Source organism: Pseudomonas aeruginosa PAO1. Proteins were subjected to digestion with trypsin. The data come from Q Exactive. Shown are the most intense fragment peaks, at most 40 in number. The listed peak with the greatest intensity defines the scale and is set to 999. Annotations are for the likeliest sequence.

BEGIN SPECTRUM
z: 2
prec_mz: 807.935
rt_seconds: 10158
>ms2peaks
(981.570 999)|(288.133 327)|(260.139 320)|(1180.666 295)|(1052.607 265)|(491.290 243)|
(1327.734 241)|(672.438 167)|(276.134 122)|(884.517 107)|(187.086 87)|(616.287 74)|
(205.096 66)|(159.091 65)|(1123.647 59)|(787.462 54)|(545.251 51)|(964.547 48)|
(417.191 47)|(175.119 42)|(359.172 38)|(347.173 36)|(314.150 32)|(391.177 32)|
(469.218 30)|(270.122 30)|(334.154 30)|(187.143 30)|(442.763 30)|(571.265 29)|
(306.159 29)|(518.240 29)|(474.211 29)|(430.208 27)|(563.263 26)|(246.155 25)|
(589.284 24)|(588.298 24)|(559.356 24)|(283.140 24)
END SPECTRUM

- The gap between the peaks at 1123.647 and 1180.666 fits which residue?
  The residue matching the gap of 57.019 is glycine (G), residue mass 57.021.

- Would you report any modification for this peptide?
  None to report.

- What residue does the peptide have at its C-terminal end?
  Arginine, symbol R.

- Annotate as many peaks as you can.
  y9 at 981.570, b2 at 288.133, a2 at 260.139, y12 at 1180.666, y10 at 1052.607, y9^2+ at 491.290, y13 at 1327.734, y6 at 672.438, int. FGA at 276.134, y8 at 884.517, b6-H2O at 616.287, int. FG at 205.096, W immonium at 159.091, y11 at 1123.647, y7 at 787.462, b5-H2O at 545.251, y9-NH3 at 964.547, b3-H2O at 417.191, y1 at 175.119, int. FGAA at 347.173, int. WFG at 391.177, b2-H2O at 270.122, int. WF at 334.154, y8^2+ at 442.763, int. WF-CO at 306.159, b4-H2O at 474.211, b5 at 563.263, y2 at 246.155, y5 at 559.356

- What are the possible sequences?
  TWFGAAPPDLTLVAR
Assignment confidence: 0.99
Runners-up: none close

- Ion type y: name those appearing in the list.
  y1, y2, y5, y6, y7, y8, y9, y10, y11, y12 and y13.

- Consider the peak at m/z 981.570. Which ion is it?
  The ion observed at m/z 981.570 is y9. It represents the last 9 residues (PPDLTLVAR), charge 1+.

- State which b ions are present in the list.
  b2 and b5.

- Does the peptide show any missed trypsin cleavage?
  No missed sites.